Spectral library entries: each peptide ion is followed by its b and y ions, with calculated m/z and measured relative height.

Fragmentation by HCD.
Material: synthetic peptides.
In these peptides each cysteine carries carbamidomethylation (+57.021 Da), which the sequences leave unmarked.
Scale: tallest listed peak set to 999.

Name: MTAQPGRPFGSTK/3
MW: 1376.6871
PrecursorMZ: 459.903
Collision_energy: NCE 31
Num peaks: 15
147.113 110 y1
233.095 170 b2
248.160 70 y2
304.133 10 b3
335.193 20 y3
392.214 40 y4
425.233 30 y8++
473.759 999 y9++
537.788 60 y10++
573.307 220 y11++
623.831 310 y12++
636.335 80 y6
849.458 50 y8
946.510 739 y9
1074.569 30 y10

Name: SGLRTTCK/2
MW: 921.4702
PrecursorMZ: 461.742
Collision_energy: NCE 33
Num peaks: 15
145.061 100 b2
147.113 999 y1
258.145 130 b3
307.143 320 y2
389.716 100 y6++
408.191 40 y3
414.246 190 b4
418.226 170 y7++
509.239 100 y4
515.294 140 b5
616.341 519 b6
665.340 130 y5
776.372 360 b7
778.424 70 y6
835.445 80 y7

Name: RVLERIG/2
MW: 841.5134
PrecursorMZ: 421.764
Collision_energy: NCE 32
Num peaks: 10
189.123 220 y2
256.177 110 b2
327.706 999 b5++
345.224 340 y3
369.261 450 b3
384.248 50 b6++
474.267 140 y4
498.303 599 b4
587.351 779 y5
686.420 669 y6

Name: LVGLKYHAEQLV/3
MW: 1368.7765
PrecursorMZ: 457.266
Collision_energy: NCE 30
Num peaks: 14
118.086 579 y1
213.160 400 b2
231.170 100 y2
270.181 170 b3
383.265 40 b4
406.245 60 b7++
441.763 130 b8++
506.285 470 b9++
570.314 999 b10++
626.856 60 b11++
811.482 60 b7
882.520 30 b8
1011.562 150 b9
1139.621 50 b10

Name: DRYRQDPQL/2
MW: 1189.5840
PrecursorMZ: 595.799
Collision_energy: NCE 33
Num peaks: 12
260.160 10 y2
272.135 10 b2
357.213 150 y3
360.183 100 b5++
417.696 999 b6++
466.223 10 b7++
530.252 10 b8++
538.286 100 y8++
591.300 20 b4
719.358 20 b5
834.385 120 b6
919.463 10 y7

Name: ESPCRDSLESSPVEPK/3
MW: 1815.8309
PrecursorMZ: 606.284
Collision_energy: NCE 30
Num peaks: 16
147.113 129 y1
217.082 161 b2
244.166 741 y2
285.168 290 y5++
328.684 97 y6++
373.208 97 y3
473.208 129 b8++
569.329 709 y5
656.361 226 y6
672.344 64 y12++
743.393 677 y7
752.359 129 y13++
800.885 999 y14++
844.401 64 y15++
872.436 451 y8
945.409 97 b8

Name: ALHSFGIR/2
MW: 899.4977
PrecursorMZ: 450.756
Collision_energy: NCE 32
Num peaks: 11
175.119 170 y1
185.128 40 b2
322.187 150 b3
345.224 60 y3
358.696 749 y6++
409.219 10 b4
415.238 60 y7++
492.293 250 y4
579.325 999 y5
613.309 20 b6
716.384 380 y6

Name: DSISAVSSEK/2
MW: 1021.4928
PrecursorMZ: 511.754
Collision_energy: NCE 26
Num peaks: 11
203.066 100 b2
276.155 10 y2
316.150 40 b3
363.187 30 y3
403.182 40 b4
410.724 70 y8++
450.219 120 y4
549.288 140 y5
620.325 220 y6
707.357 999 y7
820.441 160 y8

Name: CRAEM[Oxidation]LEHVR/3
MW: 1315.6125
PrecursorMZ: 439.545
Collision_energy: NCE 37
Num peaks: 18
175.119 490 y1
194.592 10 b3++
206.127 260 y3++
259.113 160 b4++
270.648 20 y4++
274.187 350 y2
317.139 120 b2
327.190 20 y5++
332.631 140 b5++
388.176 150 b3
389.173 40 b6++
411.246 859 y3
517.219 999 b4
540.289 599 y4
653.373 180 y5
664.254 240 b5
777.338 40 b6
906.381 20 b7

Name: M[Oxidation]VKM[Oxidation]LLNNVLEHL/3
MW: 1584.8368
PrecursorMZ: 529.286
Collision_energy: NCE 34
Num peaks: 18
132.102 340 y1
247.111 90 b2
261.624 80 b4++
269.161 999 y2
318.166 100 b5++
375.206 150 b3
398.203 310 y3
431.730 70 b7++
488.751 110 b8++
511.287 769 y4
522.241 330 b4
538.286 50 b9++
610.356 240 y5
635.326 819 b5
748.410 180 b6
838.442 300 y7
862.453 50 b7
976.495 40 b8

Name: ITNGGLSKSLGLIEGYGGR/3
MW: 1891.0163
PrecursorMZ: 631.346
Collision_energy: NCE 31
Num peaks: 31
175.119 217 y1
215.139 326 b2
232.140 22 y2
289.162 130 y3
376.190 65 y7++
443.225 43 b5
452.225 109 y4
509.247 782 y5
514.790 43 b11++
556.309 43 b6
625.349 174 y12++
638.289 999 y6
668.865 130 y13++
725.407 65 y14++
751.373 391 y7
753.917 152 y15++
782.428 304 y16++
830.949 109 b17++
839.450 608 y17++
858.468 65 b9
859.460 22 b18++
864.457 130 y8
889.973 456 y18++
921.479 348 y9
971.552 22 b10
1028.573 130 b11
1034.563 87 y10
1121.595 239 y11
1141.658 152 b12
1249.690 43 y12
1336.722 43 y13

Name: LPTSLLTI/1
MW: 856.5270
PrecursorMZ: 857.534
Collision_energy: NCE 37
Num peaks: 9
132.102 24 y1
211.144 333 b2
233.150 131 y2
312.192 214 b3
399.224 999 b4
512.308 333 b5
625.392 36 b6
726.440 12 b7
744.450 12 y7

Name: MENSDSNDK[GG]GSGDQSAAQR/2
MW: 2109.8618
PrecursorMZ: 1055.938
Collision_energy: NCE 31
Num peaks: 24
175.119 200 y1
261.090 100 b2
303.178 90 y2
374.215 290 y3
375.133 100 b3
445.252 110 y4
532.284 210 y5
577.192 120 b5
660.342 360 y6
664.224 80 b6
767.846 60 y14++
775.369 110 y7
778.267 70 b7
832.391 310 y8
868.875 210 y16++
893.294 150 b8
919.423 220 y9
925.897 240 y17++
976.444 999 y10
990.418 130 y18++
1135.432 190 b9
1218.582 300 y11
1333.609 190 y12
1447.652 110 y13

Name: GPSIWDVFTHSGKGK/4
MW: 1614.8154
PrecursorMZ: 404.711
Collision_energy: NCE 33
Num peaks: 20
147.113 200 y1
155.081 430 b2
204.134 350 y2
242.114 559 b3
287.824 30 y8+++
307.174 819 y6++
332.229 90 y3
355.198 120 b4
357.698 599 y7++
389.251 310 y4
431.233 879 y8++
476.283 999 y5
480.767 280 y9++
538.280 210 y10++
541.277 50 b5
613.342 689 y6
656.304 170 b6
714.389 480 y7
861.458 270 y8
960.526 30 y9